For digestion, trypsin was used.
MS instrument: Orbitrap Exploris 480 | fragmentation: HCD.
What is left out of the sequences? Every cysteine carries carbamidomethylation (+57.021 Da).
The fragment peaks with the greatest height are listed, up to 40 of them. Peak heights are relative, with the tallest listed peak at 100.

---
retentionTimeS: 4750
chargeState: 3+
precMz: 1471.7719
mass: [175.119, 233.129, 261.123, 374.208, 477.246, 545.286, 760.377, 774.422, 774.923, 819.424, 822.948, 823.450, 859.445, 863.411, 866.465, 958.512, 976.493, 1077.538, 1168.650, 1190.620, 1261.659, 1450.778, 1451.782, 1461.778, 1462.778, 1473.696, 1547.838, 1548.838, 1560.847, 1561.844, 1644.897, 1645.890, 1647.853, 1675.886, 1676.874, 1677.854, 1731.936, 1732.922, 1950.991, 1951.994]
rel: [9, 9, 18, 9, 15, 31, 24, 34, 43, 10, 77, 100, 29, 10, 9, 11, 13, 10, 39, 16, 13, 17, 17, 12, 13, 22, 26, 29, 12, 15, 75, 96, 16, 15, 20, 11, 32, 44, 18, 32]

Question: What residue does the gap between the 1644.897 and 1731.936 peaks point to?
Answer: A gap of 87.039 fits serine (S), residue mass 87.032.

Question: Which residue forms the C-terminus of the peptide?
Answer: R, arginine.

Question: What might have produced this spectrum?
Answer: WREDLYLTIASIVDFQPYITSGISPPPANPLVVSQPCIR
Conf.: secure

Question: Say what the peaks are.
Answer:
* 175.12 = y1
* 233.13 = internal PY-CO
* 261.12 = internal PY
* 374.21 = internal PYI
* 477.25 = internal PPPAN
* 545.29 = y4
* 760.38 = y6
* 774.42 = y14++
* 774.92 = y14++ isotope
* 822.95 = y15++
* 823.45 = y15++ isotope
* 859.45 = y7
* 863.41 = b6
* 866.47 = y16++
* 958.51 = y8
* 976.49 = b7
* 1077.54 = b8
* 1168.65 = y10
* 1190.62 = b9
* 1261.66 = b10
* 1450.78 = y13
* 1451.78 = y13 isotope
* 1461.78 = b12
* 1462.78 = b12 isotope
* 1547.84 = y14
* 1548.84 = y14 isotope
* 1560.85 = b13
* 1561.84 = b13 isotope
* 1644.90 = y15
* 1645.89 = y15 isotope
* 1675.89 = b14
* 1731.94 = y16
* 1950.99 = b16
* 1951.99 = b16 isotope

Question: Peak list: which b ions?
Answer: b6, b7, b8, b9, b10, b12, b13, b14 and b16.